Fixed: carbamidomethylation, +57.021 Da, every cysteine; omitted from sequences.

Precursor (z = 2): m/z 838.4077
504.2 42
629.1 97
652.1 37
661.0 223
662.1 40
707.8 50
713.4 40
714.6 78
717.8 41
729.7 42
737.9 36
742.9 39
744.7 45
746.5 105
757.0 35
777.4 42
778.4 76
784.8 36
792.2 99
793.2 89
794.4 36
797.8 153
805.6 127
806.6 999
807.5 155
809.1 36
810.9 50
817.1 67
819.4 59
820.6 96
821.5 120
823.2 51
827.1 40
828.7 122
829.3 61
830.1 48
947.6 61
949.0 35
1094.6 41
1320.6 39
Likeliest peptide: ALGNPEM[Oxidation]SNKNAQASK (prob. 0.90)
Modifications: oxidation on M7 | Elemental formula: C67H114N22O26S | Bond coverage: 5 of 15 | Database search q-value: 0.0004 | Source protein: ATP-dependent Clp protease ATP-binding subunit ClpC (clpC, Q99W78) | Organism: Staphylococcus aureus | Precursor neutral mass: 1674.801 Da
Annotated peaks:
661.0 y12(2+)
746.5 y7
947.6 y9
504.2 y5
1094.6 y10
1320.6 y12

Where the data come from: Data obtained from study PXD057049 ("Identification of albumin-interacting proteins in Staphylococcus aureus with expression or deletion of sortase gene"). organism=Staphylococcus aureus. The protein sample was treated with trypsin for digestion. Spectra from LTQ Orbitrap Elite, fragmentation method CID. Expect fragment mass errors of up to 0.5 m/z.